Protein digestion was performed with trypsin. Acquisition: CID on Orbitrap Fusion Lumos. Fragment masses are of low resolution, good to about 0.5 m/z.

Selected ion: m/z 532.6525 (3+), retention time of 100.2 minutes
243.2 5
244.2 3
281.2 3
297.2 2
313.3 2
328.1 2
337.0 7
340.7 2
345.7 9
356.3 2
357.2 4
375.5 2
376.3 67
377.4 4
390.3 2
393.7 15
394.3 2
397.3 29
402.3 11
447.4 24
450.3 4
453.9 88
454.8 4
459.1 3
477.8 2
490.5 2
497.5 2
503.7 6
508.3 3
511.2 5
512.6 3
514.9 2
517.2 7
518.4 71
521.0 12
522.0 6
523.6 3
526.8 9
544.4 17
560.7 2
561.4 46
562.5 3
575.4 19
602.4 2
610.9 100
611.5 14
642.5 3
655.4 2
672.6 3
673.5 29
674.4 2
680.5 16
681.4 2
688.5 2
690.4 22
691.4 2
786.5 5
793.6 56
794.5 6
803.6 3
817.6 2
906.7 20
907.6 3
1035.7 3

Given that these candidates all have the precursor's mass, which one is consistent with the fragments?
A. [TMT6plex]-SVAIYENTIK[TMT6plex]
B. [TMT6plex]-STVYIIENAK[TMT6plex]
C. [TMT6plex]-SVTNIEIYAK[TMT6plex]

Choice B ([TMT6plex]-STVYIIENAK[TMT6plex]). The b and y ions that match come to 1 for A, 14 for B and 4 for C.

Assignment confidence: high, 99%
Explained peaks: 281.2 is y3^2; 345.7 is y4^2; 376.3 is y1; 377.4 is y1 isotope; 390.3 is a2; 397.3 is b5^2; 402.3 is y5^2; 447.4 is y2; 453.9 is b6^2; 459.1 is y6^2; 518.4 is b7^2; 526.8 is p-H2O^3; 544.4 is y3-NH3; 561.4 is y3; 562.5 is y3 isotope; 575.4 is b8^2; 610.9 is b9^2; 673.5 is y4-NH3; 674.4 is y4-NH3 isotope; 680.5 is b4; 681.4 is b4 isotope; 690.4 is y4; 691.4 is y4 isotope; 786.5 is y5-NH3; 793.6 is b5; 794.5 is b5 isotope; 803.6 is y5; 906.7 is b6; 907.6 is b6 isotope; 1035.7 is b7